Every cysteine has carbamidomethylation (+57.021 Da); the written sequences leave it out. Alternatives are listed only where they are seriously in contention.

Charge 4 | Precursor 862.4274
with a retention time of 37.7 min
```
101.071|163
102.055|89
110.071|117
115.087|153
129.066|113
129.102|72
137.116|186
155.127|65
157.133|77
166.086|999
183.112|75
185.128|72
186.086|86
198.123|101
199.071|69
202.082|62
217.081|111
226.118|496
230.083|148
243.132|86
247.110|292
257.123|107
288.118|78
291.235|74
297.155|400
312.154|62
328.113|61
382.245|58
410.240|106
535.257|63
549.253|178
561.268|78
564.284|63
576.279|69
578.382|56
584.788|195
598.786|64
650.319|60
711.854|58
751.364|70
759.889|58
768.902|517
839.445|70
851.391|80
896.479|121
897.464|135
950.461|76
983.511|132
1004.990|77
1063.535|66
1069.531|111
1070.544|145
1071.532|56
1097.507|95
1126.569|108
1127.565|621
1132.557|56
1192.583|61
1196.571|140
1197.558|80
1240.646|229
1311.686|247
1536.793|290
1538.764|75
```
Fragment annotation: 1127.565 is y11; 768.902 is y15++; 226.118 is internal QP; 297.155 is internal PQA; 247.110 is b2; 1536.793 is y15; 1311.686 is y13; 1240.646 is y12; 137.116 is y1-H2O; 549.253 is b10++; 101.071 is Imm-Q; 1070.544 is y10; 1196.571 is b11; 983.511 is y9; 896.479 is y8; 110.071 is Imm-H; 129.066 is internal AG; 217.081 is internal ES; 257.123 is internal AGQ; 410.240 is internal PQAL; 198.123 is internal QP-CO; 1097.507 is b10; 102.055 is Imm-E; 186.086 is internal GQ; 243.132 is internal LE; 288.118 is internal SEA; 561.268 is b5; 1004.990 is y20++; 157.133 is internal AL-CO; 183.112 is b2-CH4SO; 291.235 is y2; 185.128 is internal AL; 199.071 is internal ES-H2O; 155.127 is y1; 598.786 is b11++; 564.284 is y11++; 202.082 is internal SN; 759.889 is y15-H2O++; 578.382 is y5
Top candidate: VM(ox)SNLVEHNGVLESEAGQPQALGSSGTCSSLK(+8)K(+8)
Estimated probability: 99%
Modified residues: oxidation on M2, a heavy SILAC label on K32 and a heavy SILAC label on K33
Explained intensity: 67%
Bond coverage: 15 of 32
Protein match: Ribosomal RNA processing protein 1 homolog B (RRP1B, Q14684)
Location: 601-633
Precursor neutral mass: 3445.680 Da
Order taken from the database: V1-M2, S3-L5, V6-G10, L12-E13, S14-Q18, P19-Q20, G26-C28, S29-L31

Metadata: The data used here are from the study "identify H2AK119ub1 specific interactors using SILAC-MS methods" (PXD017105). Sampled organism(s): Homo sapiens. The sample: strain: HEK293T; material: nuclear extract pull-down; extract: mononucleosome pull-down, in-gel digest; bait: H2AK119ub1 mononucleosome and unmodified H2A mononucleosome mixed. The digest was prepared with trypsin. MS/MS on Q Exactive, fragmentation by HCD.